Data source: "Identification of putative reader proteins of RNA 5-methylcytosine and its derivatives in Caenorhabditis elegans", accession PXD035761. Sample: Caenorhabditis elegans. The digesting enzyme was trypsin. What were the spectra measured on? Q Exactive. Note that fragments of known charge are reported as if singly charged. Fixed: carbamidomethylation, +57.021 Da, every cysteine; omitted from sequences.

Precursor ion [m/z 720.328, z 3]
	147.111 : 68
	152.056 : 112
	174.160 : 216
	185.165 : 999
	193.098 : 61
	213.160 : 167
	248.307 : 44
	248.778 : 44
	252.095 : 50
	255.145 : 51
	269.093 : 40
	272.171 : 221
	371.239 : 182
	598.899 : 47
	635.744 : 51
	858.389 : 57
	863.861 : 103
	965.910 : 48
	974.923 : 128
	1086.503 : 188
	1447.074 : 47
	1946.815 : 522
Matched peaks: 272.171 = y2 +PR; 371.239 = y3 +V; 858.389 = y7; 1086.503 = y9 +DI; 863.861 = y14^2+; 1946.815 = y16 +GY; 213.160 = b2 +LV; 255.145 = y2-17; 185.165 = a2
Best hit: LVGYSWDDHDIENEDVPR (prob. 0.90)
Chemical formula: C94H135N25O34; Calculated monoisotopic mass: 2157.9603 Da; Bonds covered: 6 of 17; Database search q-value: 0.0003; Protein match: Nucleoporin ndc-1 (npp-22, Q8I4N3); Location: 402-419; Observed mass: 2157.962 Da; Order taken from the database: L1-V2, G3-Y4, S5-H9, D10-I11, E12-D15, P17-R18